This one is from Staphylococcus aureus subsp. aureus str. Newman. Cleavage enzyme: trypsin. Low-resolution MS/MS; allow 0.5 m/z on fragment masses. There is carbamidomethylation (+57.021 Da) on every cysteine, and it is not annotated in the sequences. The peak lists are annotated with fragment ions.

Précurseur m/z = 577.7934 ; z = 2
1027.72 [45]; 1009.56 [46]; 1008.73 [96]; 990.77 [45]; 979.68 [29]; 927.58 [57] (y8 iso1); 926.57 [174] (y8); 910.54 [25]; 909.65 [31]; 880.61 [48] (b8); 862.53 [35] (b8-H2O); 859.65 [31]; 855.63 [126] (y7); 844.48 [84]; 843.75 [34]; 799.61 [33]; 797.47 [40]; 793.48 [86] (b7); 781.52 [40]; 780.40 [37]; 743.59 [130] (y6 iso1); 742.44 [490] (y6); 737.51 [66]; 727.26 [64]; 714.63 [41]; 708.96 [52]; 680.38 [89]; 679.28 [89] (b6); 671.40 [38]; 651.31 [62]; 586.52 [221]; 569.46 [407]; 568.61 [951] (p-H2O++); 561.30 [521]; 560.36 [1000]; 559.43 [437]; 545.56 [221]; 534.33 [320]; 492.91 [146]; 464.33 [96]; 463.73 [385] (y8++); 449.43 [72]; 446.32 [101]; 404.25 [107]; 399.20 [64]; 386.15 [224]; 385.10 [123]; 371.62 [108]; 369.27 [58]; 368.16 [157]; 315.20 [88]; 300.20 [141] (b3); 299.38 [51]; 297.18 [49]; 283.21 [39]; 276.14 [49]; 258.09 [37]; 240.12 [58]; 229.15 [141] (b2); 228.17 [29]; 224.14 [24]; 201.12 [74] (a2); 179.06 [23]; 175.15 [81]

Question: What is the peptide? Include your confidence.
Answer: VEALHENSQK [0.99]

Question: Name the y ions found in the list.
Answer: y6, y7 and y8.

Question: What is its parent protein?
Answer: Chaperonin GroEL (groEL, A6QIM7), residues 127 to 136.

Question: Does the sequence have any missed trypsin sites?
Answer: Zero missed sites.